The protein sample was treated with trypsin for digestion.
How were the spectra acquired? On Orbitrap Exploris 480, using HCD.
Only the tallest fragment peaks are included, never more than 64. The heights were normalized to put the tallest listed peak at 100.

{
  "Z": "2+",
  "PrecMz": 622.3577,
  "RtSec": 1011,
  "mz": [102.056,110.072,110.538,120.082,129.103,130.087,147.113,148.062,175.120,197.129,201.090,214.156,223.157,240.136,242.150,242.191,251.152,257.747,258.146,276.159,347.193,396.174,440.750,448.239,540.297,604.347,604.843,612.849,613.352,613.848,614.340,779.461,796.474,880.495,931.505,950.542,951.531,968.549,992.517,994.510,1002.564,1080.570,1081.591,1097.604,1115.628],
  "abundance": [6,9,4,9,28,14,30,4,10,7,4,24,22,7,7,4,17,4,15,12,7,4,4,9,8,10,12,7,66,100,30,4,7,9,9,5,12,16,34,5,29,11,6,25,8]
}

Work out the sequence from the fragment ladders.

Since the precursor at m/z 622.3577 has charge 2+, its neutral mass is 1242.701 Da.

y-ion series, C-terminus onward, starting at 19.018 (water plus a proton):
y1 147.113: +128.095 = K
y2 276.159: +129.046 = E
y3 347.193: +71.034 = A
y4 448.239: +101.046 = T
y ion 931.505: +483.266 = an unresolved gap
y ion 1115.628: +184.123 = a mass that would fit A + L/I
Delta (MH+ - last y): 128.08 = Q

b fragments, read from the N-terminus, starting with one proton (1.007):
b2 242.150: +241.143 = a mass that would fit L/I + Q
b ion 796.474: +554.324 = an unresolved gap
b ion 968.549: +172.075 = a mass that would fit A + T
b ion 1097.604: +129.055 = E
From the last b ion to the whole peptide (MH+ - H2O): 128.09 = K

b 242.150 plus y 1115.628 differs from the neutral mass plus two protons by 113.06 = L/I
b 242.150 plus y 931.505 differs from the neutral mass plus two protons by 71.06 = A

From these steps alone: QLA<gap 483.266>TAEK. L is written for L/I.

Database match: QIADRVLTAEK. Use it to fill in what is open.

483.266 = DRVL (calculated 483.281)
The whole peptide comes to 1242.693 Da, against 1242.701 measured.

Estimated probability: 0.99
Fragment annotation: [(613.848, "precursor-NH3^2"), (613.352, "precursor-H2O^2"), (147.113, "y1"), (1002.564, "y9"), (129.103, "y1-H2O"), (1097.604, "b10"), (214.156, "a2"), (968.549, "b9"), (258.146, "y2-H2O"), (130.087, "y1-NH3"), (276.159, "y2"), (951.531, "b9-NH3"), (1080.570, "b10-NH3"), (448.239, "y4"), (880.495, "b8-NH3"), (931.505, "y8"), (540.297, "b10-H2O^2"), (1115.628, "y10"), (347.193, "y3"), (242.150, "b2"), (796.474, "b7"), (102.056, "E immonium"), (950.542, "b9-H2O"), (440.750, "b8-NH3^2")]